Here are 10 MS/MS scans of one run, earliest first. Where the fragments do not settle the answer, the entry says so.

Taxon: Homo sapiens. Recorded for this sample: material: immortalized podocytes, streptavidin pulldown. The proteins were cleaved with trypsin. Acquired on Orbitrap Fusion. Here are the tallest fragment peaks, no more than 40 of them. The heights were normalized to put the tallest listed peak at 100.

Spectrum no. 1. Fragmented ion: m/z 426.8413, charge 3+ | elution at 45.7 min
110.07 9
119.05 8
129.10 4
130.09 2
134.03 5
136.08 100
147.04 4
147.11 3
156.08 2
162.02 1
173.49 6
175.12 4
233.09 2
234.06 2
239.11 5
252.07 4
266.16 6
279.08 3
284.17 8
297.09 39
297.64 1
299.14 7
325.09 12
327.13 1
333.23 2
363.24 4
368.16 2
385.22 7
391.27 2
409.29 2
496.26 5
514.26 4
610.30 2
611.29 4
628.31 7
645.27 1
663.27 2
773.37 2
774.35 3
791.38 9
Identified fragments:
m/z 147.11: y1
m/z 284.17: y2
m/z 385.22: y3
m/z 514.26: y4
m/z 628.31: y5
m/z 791.38: y6
m/z 325.09: b2
m/z 129.10: y1-18
m/z 130.09: y1-17
m/z 266.16: y2-18
m/z 496.26: y4-18
m/z 610.30: y5-18
m/z 611.29: y5-17
m/z 773.37: y6-18
m/z 774.35: y6-17
m/z 297.09: a2
m/z 239.11: int TH
m/z 299.14: int YY-28
m/z 327.13: int YY
m/z 368.16: int ETH
m/z 110.07: immonium H
m/z 136.08: immonium Y
Interpretation: YC(+58.01)YYNETHK
How sure: 99%
Next best: none
PTMs: carboxymethylation on C2
Calculated mass: 1277.5023 Da
Cleavages seen: 7 of 8
Protein: RNA cytidine acetyltransferase (NAT10, Q9H0A0)

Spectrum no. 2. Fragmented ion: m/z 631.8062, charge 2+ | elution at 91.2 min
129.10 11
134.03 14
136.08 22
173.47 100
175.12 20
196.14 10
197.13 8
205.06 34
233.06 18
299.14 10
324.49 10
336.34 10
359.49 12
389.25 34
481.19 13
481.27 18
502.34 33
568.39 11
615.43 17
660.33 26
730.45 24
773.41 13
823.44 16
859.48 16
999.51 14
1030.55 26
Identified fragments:
m/z 175.12: y1
m/z 389.25: y3
m/z 502.34: y4
m/z 615.43: y5
m/z 730.45: y6
m/z 859.48: y7
m/z 1030.55: y9
m/z 233.06: b2
m/z 134.03: a1
m/z 205.06: a2
Interpretation: C(+58.01)AGNEDIITLR
How sure: 99%
Next best: none
PTMs: carboxymethylation on C1
Calculated mass: 1261.5973 Da
Cleavages seen: 7 of 10
Protein: Proliferating cell nuclear antigen (PCNA, P12004)

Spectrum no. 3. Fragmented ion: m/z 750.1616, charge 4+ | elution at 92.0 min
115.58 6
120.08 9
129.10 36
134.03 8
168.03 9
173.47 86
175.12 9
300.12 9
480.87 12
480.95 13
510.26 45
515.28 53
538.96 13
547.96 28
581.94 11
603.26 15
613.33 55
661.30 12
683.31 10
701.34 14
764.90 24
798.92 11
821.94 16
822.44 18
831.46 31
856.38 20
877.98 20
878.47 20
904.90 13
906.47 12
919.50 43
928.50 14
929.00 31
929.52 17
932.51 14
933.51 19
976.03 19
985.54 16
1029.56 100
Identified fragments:
m/z 932.51: y9
m/z 1029.56: y10
m/z 515.28: y10^2
m/z 919.50: y27^3
m/z 831.46: b9
m/z 764.90: b15^2
m/z 510.26: b15^3
m/z 547.96: b16^3
m/z 877.98: b17^2
m/z 928.50: b18^2
m/z 129.10: y1-18
m/z 613.33: y12-18^2
m/z 976.03: b19-18^2
m/z 929.00: b18^2+i
Interpretation: KISGSVTSAKPGYHDIITIPTGATNIEVK
How sure: 90%
Next best: none
PTMs: none
Calculated mass: 2996.6183 Da
Cleavages seen: 8 of 28
Protein: A disintegrin and metalloproteinase with thrombospondin motifs 1 (ADAMTS1, Q9UHI8)

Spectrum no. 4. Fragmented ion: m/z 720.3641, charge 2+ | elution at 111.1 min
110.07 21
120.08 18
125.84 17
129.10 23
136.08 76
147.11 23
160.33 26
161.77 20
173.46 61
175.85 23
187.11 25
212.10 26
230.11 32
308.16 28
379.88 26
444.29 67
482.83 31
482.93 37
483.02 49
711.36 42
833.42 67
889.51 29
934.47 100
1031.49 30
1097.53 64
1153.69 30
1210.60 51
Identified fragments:
m/z 444.29: y4
m/z 833.42: y7
m/z 934.47: y8
m/z 1097.53: y9
m/z 1210.60: y10
m/z 230.11: b2
m/z 212.10: b2-18
m/z 711.36: p-18^2
m/z 136.08: immonium Y
Interpretation: QTLYTC(+58.01)LDVGLR
How sure: 90%
Next best: none
PTMs: carboxymethylation on C6
Calculated mass: 1438.7126 Da
Cleavages seen: 5 of 11
Protein: Valine--tRNA ligase (VARS1, P26640)

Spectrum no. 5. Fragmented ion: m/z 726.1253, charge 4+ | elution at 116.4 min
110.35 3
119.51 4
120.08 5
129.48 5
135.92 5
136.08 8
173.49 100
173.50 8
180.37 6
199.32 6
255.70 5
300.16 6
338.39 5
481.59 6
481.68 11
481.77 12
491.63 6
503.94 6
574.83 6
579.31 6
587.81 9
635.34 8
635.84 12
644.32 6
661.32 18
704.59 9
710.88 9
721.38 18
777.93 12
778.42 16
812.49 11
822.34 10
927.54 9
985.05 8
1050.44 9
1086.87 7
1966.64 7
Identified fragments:
m/z 661.32: y6
m/z 822.34: y7
m/z 1050.44: y9
m/z 587.81: b12^2
m/z 721.38: b15^2
m/z 777.93: b16^2
m/z 635.34: b13-18^2
m/z 635.84: b13-17^2
m/z 300.16: int ALD
m/z 778.42: b16^2+i
Interpretation: QVASHVGLHSASIPGILALDLC(+58.01)PSDTNK
How sure: 60%
Next best: something unlisted [40%]

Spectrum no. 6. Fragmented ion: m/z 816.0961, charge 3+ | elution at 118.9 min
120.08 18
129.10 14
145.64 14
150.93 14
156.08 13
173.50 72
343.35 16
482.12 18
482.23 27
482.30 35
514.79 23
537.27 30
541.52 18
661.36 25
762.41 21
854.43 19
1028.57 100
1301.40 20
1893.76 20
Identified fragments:
m/z 1028.57: y9
m/z 514.79: y9^2
m/z 854.43: y8-18
m/z 120.08: immonium F
Interpretation: IFFPGHRESPLHRDLGVPESR
How sure: 60%
Next best: something unlisted [40%]

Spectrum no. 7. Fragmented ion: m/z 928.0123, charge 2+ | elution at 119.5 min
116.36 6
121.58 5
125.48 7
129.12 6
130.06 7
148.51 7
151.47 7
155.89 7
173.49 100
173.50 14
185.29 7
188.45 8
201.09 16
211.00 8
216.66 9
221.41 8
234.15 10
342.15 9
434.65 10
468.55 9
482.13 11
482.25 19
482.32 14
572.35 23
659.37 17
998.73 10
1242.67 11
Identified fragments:
m/z 234.15: y2
m/z 572.35: y5
m/z 659.37: y6
m/z 1242.67: y11
m/z 201.09: b2
m/z 482.25: b5-18
Interpretation: AELSVLEQLNVSPQISK
How sure: 90%
Next best: none
PTMs: none
Calculated mass: 1854.0098 Da
Cleavages seen: 5 of 16
Protein: tRNA (guanine(37)-N(1))-methyltransferase (TRMT5, Q32P41)

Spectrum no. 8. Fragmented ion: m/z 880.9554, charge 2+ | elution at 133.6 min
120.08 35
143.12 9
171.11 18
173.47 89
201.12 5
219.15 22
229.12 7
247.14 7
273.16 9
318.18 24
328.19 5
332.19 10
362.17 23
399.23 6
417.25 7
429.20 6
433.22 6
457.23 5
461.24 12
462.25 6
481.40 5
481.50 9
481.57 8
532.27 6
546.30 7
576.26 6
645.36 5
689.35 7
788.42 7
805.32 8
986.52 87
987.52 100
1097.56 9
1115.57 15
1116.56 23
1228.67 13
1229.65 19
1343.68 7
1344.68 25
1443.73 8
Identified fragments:
m/z 417.25: y3
m/z 532.27: y4
m/z 645.36: y5
m/z 229.12: b2
m/z 1116.56: b10
m/z 1229.65: b11
m/z 1344.68: b12
m/z 399.23: y3-18
m/z 201.12: a2
Interpretation: VETDDVKKNSLDELR
How sure: 90%
Next best: none
PTMs: none
Calculated mass: 1759.8952 Da
Cleavages seen: 4 of 14
Protein: CD2-associated protein (CD2AP, Q9Y5K6)

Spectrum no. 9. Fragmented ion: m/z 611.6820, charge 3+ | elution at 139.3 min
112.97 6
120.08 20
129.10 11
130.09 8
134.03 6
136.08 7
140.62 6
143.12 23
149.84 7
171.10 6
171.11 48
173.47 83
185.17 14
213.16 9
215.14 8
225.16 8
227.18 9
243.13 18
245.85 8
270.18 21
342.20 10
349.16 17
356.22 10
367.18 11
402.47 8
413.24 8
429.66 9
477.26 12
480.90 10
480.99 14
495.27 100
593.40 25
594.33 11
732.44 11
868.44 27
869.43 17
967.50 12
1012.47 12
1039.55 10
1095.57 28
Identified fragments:
m/z 171.10: y3^2
m/z 495.27: y5
m/z 594.33: y6
m/z 868.44: y8
m/z 967.50: y9
m/z 1095.57: y11
m/z 171.11: b2
m/z 270.18: b3
m/z 129.10: y1-18
m/z 130.09: y1-17
m/z 143.12: a2
m/z 185.17: int VL-28
m/z 213.16: int VL
m/z 215.14: int LE-28
m/z 227.18: int IL
m/z 243.13: int LE
m/z 342.20: int VLE
m/z 349.16: int PGGH
m/z 356.22: int LEI
m/z 413.24: int AVLE
Interpretation: VAVLEILGAVC(+58.01)LVPGGHK
How sure: 90%
Next best: none
PTMs: carboxymethylation on C11
Calculated mass: 1832.0230 Da
Cleavages seen: 8 of 17

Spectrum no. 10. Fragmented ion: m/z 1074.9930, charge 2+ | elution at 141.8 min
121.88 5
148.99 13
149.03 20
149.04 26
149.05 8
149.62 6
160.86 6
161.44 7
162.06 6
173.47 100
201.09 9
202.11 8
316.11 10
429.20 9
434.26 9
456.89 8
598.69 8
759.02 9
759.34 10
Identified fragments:
m/z 434.26: y4
m/z 201.09: b2
m/z 429.20: b4
Interpretation: AELDEAYDVYNM(+15.99)VWSTVK
How sure: 60%
Next best: something unlisted [40%]